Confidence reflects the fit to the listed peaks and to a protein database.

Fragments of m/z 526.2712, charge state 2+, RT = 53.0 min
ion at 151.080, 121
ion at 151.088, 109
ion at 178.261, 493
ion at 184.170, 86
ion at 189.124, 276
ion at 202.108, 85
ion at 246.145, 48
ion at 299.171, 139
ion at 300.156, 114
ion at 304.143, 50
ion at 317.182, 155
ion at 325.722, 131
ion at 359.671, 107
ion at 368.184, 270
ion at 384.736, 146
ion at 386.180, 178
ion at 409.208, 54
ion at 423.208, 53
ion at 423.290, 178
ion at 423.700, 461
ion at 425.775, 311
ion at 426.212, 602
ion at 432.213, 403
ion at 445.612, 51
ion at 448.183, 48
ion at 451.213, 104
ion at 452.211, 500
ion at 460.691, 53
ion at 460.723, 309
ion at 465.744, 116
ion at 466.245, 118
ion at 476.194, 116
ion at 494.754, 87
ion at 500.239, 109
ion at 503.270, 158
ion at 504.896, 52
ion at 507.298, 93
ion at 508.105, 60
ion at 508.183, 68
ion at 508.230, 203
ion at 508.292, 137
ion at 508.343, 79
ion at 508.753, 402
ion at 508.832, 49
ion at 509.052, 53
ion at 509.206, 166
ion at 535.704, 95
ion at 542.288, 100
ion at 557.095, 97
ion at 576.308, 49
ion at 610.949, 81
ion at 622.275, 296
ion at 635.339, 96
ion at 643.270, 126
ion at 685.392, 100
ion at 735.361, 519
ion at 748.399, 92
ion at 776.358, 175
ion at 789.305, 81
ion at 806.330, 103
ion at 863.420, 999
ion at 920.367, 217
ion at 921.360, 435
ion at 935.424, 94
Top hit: RM[+15.9949]FGNLQGL (0.99)
Modified residues: oxidation on M2
Elemental formula: C45H74N14O13S
Calculated mass: 1050.5280 Da
Precursor mass error: -0.2 ppm
Cleavages seen: 7 of 8
Protein: Ceruloplasmin (CP, P00450)
Position in protein: 964-972
Organism: Homo sapiens
Residues the ladder does not order: R1-M2
Fragment ions:
ion at 151.080, 121 (?)
ion at 151.088, 109 (?)
ion at 178.261, 493 (?)
ion at 184.170, 86 (?)
ion at 189.124, 276 (y2)
ion at 202.108, 85 (?)
ion at 246.145, 48 (?)
ion at 299.171, 139 (y3-H2O)
ion at 300.156, 114 (y3-NH3)
ion at 304.143, 50 (b2)
ion at 317.182, 155 (y3)
ion at 325.722, 131 (?)
ion at 359.671, 107 (b6-NH3^2)
ion at 368.184, 270 (b6^2)
ion at 384.736, 146 (?)
ion at 386.180, 178 (?)
ion at 409.208, 54 (?)
ion at 423.208, 53 (b7-H2O^2)
ion at 423.290, 178 (?)
ion at 423.700, 461 (b7-NH3^2)
ion at 425.775, 311 (?)
ion at 426.212, 602 (?)
ion at 432.213, 403 (b7^2)
ion at 445.612, 51 (?)
ion at 448.183, 48 (?)
ion at 451.213, 104 (b3)
ion at 452.211, 500 (b8-NH3^2)
ion at 460.691, 53 (?)
ion at 460.723, 309 (b8^2)
ion at 465.744, 116 (?)
ion at 466.245, 118 (?)
ion at 476.194, 116 (?)
ion at 494.754, 87 (?)
ion at 500.239, 109 (?)
ion at 503.270, 158 (?)
ion at 504.896, 52 (?)
ion at 507.298, 93 (?)
ion at 508.105, 60 (?)
ion at 508.183, 68 (?)
ion at 508.230, 203 (b4)
ion at 508.292, 137 (?)
ion at 508.343, 79 (?)
ion at 508.753, 402 (?)
ion at 508.832, 49 (?)
ion at 509.052, 53 (?)
ion at 509.206, 166 (?)
ion at 535.704, 95 (?)
ion at 542.288, 100 (?)
ion at 557.095, 97 (?)
ion at 576.308, 49 (?)
ion at 610.949, 81 (?)
ion at 622.275, 296 (b5)
ion at 635.339, 96 (?)
ion at 643.270, 126 (?)
ion at 685.392, 100 (?)
ion at 735.361, 519 (b6)
ion at 748.399, 92 (y7)
ion at 776.358, 175 (?)
ion at 789.305, 81 (?)
ion at 806.330, 103 (?)
ion at 863.420, 999 (b7)
ion at 920.367, 217 (?)
ion at 921.360, 435 (?)
ion at 935.424, 94 (?)

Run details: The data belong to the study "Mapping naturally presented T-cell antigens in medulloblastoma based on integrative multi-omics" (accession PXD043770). This one is from Homo sapiens. Immunopeptidomics atlas of medulloblastoma: HLA class I and class II peptides were immunoprecipitated from tumors of patients and sequenced by LC-MS/MS to find tumor-associated antigens, compared against a benign immunopeptidome database and integrated with transcriptomic and epigenetic data. Each tumor gives HLA class I and, for some, class II eluates, often with repeated injections. The sample: material: brain tumor tissue; clinical group: medulloblastoma; extract: HLA class I immunoprecipitation (W6/32). Enzyme field: none; sample not digested. Fragment spectra were generated by CID and measured on Orbitrap Fusion Lumos.